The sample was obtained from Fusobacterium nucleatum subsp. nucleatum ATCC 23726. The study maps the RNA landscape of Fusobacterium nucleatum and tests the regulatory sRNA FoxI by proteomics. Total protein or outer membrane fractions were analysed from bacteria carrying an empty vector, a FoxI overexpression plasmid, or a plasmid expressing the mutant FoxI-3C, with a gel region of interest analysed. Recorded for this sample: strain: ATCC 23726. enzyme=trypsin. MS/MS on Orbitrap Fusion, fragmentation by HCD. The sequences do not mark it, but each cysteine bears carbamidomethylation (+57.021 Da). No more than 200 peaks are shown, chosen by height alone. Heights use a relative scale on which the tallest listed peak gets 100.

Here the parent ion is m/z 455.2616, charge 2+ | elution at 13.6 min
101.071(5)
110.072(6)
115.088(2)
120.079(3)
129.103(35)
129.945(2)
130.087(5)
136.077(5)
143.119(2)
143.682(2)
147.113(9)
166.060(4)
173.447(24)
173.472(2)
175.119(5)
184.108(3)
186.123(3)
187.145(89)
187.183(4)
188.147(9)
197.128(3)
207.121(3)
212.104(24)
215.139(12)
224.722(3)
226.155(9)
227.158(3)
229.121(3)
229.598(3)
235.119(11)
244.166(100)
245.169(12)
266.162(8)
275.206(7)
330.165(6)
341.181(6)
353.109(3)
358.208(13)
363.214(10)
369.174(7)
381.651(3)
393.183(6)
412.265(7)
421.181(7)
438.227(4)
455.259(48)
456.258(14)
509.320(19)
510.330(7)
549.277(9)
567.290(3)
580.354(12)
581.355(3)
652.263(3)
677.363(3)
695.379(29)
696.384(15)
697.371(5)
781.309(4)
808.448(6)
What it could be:
1) TLDAPHKK - very high
Chemical formula: C40H68N12O12 | Calculated mass: 908.5080 Da | Share of listed intensity explained: 49% | Bond coverage: 6 of 7 | From protein: Glyceraldehyde-3-phosphate dehydrogenase (gap, D5RAR0) | Position in protein: 186-193 | Termini: one end was not made by the enzyme
Peak identities: immonium H (110.072), y1-H2O (129.103), y1-NH3 (130.087), y1 (147.113), a2 (187.145), a2 isotope (188.147), b2-H2O (197.128), b2 (215.139), y2 (275.206), b3 (330.165), internal PHK (363.214), y3 (412.265), internal DAPH (421.181), prec^2 (455.259), y4 (509.320), y5 (580.354), y5 isotope (581.355), y6-H2O (677.363), y6 (695.379), y6 isotope (696.384)